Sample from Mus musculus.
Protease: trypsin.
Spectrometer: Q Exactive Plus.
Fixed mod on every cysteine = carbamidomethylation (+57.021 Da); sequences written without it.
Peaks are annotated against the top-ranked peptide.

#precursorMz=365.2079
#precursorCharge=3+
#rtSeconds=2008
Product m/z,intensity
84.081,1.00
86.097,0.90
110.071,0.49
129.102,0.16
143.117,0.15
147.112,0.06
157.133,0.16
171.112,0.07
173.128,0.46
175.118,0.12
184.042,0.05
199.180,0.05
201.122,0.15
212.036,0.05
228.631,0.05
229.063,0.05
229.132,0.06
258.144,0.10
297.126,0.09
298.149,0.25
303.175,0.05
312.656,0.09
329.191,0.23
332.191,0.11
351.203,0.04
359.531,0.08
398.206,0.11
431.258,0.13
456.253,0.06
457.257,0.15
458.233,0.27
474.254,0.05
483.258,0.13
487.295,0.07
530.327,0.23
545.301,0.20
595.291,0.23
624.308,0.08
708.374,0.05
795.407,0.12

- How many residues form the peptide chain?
  Peptide length = 10 residues.

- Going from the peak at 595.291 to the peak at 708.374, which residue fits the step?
  The observed gap, 113.083, agrees with the residue mass of leucine or isoleucine (L/I), 113.084.

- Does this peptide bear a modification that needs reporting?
  No modifications to list.

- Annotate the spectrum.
  84.081 K-NH3 immonium, 86.097 L/I immonium, 110.071 H immonium, 143.117 internal-GL-CO, 171.112 internal-GL, 173.128 internal-LS-CO, 175.118 y1, 201.122 internal-LS, 258.144 internal-GLS, 298.149 y5^2, 329.191 y3, 359.531 parent-NH3^3, 398.206 y7^2, 458.233 y4, 474.254 y9-H2O^2, 483.258 y9^2, 595.291 y5, 708.374 y6, 795.407 y7

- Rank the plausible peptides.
  KGLSIHEGPR
Posterior probability: 99%

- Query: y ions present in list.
  y1, y3, y4, y5, y6, y7 and y9.

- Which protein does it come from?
  Ankyrin repeat and SAM domain-containing protein 3 (Anks3, Q9CZK6), residues 261 to 270.

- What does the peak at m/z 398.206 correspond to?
  m/z 398.206: y7^2, the last 7 residues (SIHEGPR), charge 2+.